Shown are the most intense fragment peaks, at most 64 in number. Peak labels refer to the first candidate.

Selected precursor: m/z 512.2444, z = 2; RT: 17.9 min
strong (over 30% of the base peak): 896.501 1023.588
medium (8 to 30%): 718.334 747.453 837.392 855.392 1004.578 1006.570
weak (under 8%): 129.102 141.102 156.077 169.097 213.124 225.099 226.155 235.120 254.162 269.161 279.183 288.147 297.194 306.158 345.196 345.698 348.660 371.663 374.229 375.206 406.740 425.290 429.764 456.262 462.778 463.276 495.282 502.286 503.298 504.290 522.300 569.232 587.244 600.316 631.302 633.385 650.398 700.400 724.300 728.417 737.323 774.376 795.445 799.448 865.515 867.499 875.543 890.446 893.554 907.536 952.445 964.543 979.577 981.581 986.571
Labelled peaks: y2 +HL (269.161), y6 (631.302), y7 +S (718.334), y8 +H (855.392), y9 +P (952.445), b2 +AP (169.097), b3 +H (306.158), b3-H2O (288.147), b8-H2O (737.323), a2 (141.102)
Shortlist:
1) APHSSSTSHL: 99%
Modified residues: none; Chemical formula: C42H66N14O16; Calculated mass: 1022.4781 Da; Share of listed intensity explained: 13%; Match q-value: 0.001; Source protein: Bromodomain adjacent to zinc finger domain protein 2A (BAZ2A, Q9UIF9); Position in protein: 73-82

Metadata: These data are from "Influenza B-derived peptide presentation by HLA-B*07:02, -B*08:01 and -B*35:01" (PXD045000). The sample was prepared from Homo sapiens. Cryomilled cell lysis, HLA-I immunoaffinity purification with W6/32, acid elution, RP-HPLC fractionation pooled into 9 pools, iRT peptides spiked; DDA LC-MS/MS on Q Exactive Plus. Sample details: strain: C1R.B*07:02; material: B-lymphoblastoid cells; genotype: transfected with HLA-B*07:02; treatment: uninfected; extract: HLA class I peptides immunopurified with W6/32 antibody; fraction: pool 5. Protease: none.